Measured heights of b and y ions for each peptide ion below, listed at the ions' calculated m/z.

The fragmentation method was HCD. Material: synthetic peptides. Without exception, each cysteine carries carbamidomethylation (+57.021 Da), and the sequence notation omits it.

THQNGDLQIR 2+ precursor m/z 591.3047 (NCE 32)
175.119  15 (y(1)) / 239.114  100 (b(2)) / 367.172  18 (b(3)) / 529.346  20 (y(4))
540.781  33 (y(9)²⁺) / 701.394  13 (y(6)) / 815.437  48 (y(7)) / 943.496  84 (y(8))

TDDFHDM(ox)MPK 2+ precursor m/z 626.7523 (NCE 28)
147.113  15 (y(1)) / 217.082  24 (b(2)) / 244.166  100 (y(2)) / 332.109  58 (b(3))
375.206  5 (y(3)) / 387.667  30 (y(6)²⁺) / 461.202  38 (y(7)²⁺) / 479.177  7 (b(4))
518.715  59 (y(8)²⁺) / 522.241  26 (y(4)) / 576.228  27 (y(9)²⁺) / 616.236  18 (b(5))
637.268  43 (y(5)) / 731.263  29 (b(6)) / 774.327  66 (y(6)) / 878.299  24 (b(7))
921.396  16 (y(7)) / 1009.339  44 (b(8)) / 1036.423  20 (y(8)) / 1151.450  6 (y(9))

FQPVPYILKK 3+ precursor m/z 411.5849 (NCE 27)
147.113  8 (y(1)) / 194.650  1 (y(3)²⁺) / 251.192  2 (y(4)²⁺) / 275.208  11 (y(2))
276.134  52 (b(2)) / 332.723  1 (y(5)²⁺) / 373.187  4 (b(3)) / 381.250  62 (y(6)²⁺)
388.292  17 (y(3)) / 430.784  4 (y(7)²⁺) / 472.255  7 (b(4)) / 479.310  17 (y(8)²⁺)
501.376  15 (y(4)) / 569.308  3 (b(5)) / 664.439  8 (y(5)) / 732.372  1 (b(6))
761.492  100 (y(6)) / 845.456  1 (b(7)) / 860.560  3 (y(7))

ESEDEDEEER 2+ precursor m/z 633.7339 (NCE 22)
175.119  17 (y(1)) / 217.082  7 (b(2)) / 304.162  33 (y(2)) / 346.124  9 (b(3))
433.204  39 (y(3)) / 525.697  17 (y(8)²⁺) / 562.247  35 (y(4)) / 569.213  8 (y(9)²⁺)
677.274  100 (y(5)) / 806.316  37 (y(6)) / 921.343  57 (y(7)) / 1050.386  29 (y(8))

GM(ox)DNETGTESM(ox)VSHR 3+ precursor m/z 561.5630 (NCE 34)
175.119  37 (y(1)) / 205.064  56 (b(2)) / 312.178  26 (y(2)) / 320.091  16 (b(3))
366.677  38 (y(6)²⁺) / 399.210  100 (y(3)) / 431.198  11 (y(7)²⁺) / 481.722  18 (y(8)²⁺)
498.278  72 (y(4)) / 510.232  61 (y(9)²⁺) / 560.756  87 (y(10)²⁺) / 625.278  28 (y(11)²⁺)
645.314  30 (y(5)) / 682.299  22 (y(12)²⁺) / 732.346  77 (y(6)) / 739.812  71 (y(13)²⁺)
861.388  36 (y(7)) / 962.436  10 (y(8)) / 1019.457  36 (y(9)) / 1120.505  22 (y(10))

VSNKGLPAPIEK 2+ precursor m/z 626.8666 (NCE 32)
147.113  16 (y(1)) / 187.108  7 (b(2)) / 276.155  23 (y(2)) / 301.151  4 (b(3))
327.695  1 (y(6)²⁺) / 384.224  3 (b(8)²⁺) / 389.239  3 (y(3)) / 429.246  6 (b(4))
432.751  6 (b(9)²⁺) / 476.795  11 (y(9)²⁺) / 486.292  59 (y(4)) / 489.293  1 (b(10)²⁺)
533.816  11 (y(10)²⁺) / 553.814  1 (b(11)²⁺) / 557.329  6 (y(5)) / 577.332  22 (y(11)²⁺)
599.351  24 (b(6)) / 654.382  100 (y(6)) / 696.404  3 (b(7)) / 767.441  35 (b(8))
824.488  65 (y(8)) / 864.494  1 (b(9)) / 952.583  11 (y(9)) / 977.578  7 (b(10))
1066.625  5 (y(10)) / 1106.620  3 (b(11)) / 1153.658  3 (y(11))

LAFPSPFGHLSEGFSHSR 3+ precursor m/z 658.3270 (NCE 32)
175.119  11 (y(1)) / 185.128  35 (b(2)) / 262.151  4 (y(2)) / 332.197  6 (b(3))
399.210  2 (y(3)) / 410.191  1 (y(7)²⁺) / 486.242  13 (y(4)) / 510.249  2 (y(9)²⁺)
578.778  8 (y(10)²⁺) / 607.289  15 (y(11)²⁺) / 633.310  2 (y(5)) / 680.823  10 (y(12)²⁺)
690.332  12 (y(6)) / 729.350  100 (y(13)²⁺) / 772.866  52 (y(14)²⁺) / 819.374  9 (y(7))
821.392  94 (y(15)²⁺) / 894.926  15 (y(16)²⁺) / 906.406  35 (y(8)) / 930.445  8 (y(17)²⁺)
1019.490  19 (y(9)) / 1156.549  7 (y(10)) / 1213.571  8 (y(11)) / 1360.639  4 (y(12))
1457.692  6 (y(13))